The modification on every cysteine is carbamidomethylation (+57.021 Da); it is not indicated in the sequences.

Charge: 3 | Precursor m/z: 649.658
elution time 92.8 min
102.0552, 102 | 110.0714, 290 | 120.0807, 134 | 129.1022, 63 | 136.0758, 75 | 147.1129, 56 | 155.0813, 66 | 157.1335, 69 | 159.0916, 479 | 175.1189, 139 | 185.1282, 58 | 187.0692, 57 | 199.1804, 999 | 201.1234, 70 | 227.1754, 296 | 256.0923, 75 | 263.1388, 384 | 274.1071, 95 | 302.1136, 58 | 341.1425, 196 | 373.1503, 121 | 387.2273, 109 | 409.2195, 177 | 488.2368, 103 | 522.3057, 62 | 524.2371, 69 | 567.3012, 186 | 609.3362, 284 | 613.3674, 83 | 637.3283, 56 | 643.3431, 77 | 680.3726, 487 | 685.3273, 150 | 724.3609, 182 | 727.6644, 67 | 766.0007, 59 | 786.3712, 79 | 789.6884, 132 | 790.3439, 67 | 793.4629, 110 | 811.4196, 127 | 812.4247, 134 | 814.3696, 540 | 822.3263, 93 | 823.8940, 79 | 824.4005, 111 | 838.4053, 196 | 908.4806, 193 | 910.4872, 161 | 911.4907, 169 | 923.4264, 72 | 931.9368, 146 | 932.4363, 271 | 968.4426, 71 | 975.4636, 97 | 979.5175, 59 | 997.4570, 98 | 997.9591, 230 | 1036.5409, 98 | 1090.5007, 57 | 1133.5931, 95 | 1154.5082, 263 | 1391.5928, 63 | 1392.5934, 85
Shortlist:
  ERVNGEEPGADIASFLSR (98%)
Modified residues: none | Theoretical neutral mass: 1945.9494 Da | Backbone bonds with an ion: 10 of 17 | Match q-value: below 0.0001 | Observed mass: 1945.952 Da | Residues the ladder does not order: E1-E6, F15-S17
Fragment annotation:
- 102.06: a1
- 120.08: immonium F
- 175.12: y1
- 522.31: y4
- 567.30: y11^2
- 609.34: y5
- 680.37: y6
- 685.33: b6
- 786.37: a7
- 793.46: y7
- 814.37: b7
- 908.48: y8
- 968.44: b9
- 979.52: y9
- 1036.54: y10
- 1133.59: y11
- 1154.51: b11
Likely interfering peptide: LIADWMTDGRTEIDHNSIDYAR (4+, m/z 648.81): b2 227.18, y3 409.22, y5 637.33, y6 724.36, y7 838.41, y8 975.46

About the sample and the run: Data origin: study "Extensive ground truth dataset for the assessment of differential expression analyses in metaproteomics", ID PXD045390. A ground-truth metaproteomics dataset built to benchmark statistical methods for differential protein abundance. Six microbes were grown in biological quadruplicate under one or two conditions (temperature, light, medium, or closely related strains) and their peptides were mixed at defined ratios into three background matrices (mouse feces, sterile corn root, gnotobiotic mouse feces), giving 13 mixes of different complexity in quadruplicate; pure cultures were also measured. The proteins were cleaved with trypsin. The instrument was Orbitrap Exploris 480, and the fragmentation method was HCD.